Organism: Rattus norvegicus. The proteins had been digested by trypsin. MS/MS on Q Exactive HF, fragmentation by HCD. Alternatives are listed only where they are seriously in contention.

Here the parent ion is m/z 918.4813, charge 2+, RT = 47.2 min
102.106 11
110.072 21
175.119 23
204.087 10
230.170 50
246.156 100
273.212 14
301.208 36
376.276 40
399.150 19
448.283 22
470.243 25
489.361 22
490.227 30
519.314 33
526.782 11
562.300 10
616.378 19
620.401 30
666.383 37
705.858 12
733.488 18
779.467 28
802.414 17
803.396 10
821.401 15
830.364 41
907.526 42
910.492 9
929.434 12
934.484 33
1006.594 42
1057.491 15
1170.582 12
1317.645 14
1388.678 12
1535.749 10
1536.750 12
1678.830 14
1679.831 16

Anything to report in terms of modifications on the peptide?
Yes, the following: a TMT 6/10/11-plex tag on the N-terminus.

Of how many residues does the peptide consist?
Its length is 14 residues.

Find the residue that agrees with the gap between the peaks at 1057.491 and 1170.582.
Observed 113.091, residue mass 113.084, matched to leucine or isoleucine (L/I).

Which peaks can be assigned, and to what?
y1 175.119, y2 246.156, y4 490.227, y7 830.364, y8 929.434, y9 1057.491, y10 1170.582, y11 1317.645, y12 1388.678, y13 1535.749, b1 301.208, b3 519.314, b4 666.383, b5 779.467, b6 907.526, b7 1006.594, a1 273.212, cleaved tag 230.170, y13 13C 1536.750

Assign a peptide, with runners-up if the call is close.
1. (+229.16)-AFAFIQVPQDEDAR [99%]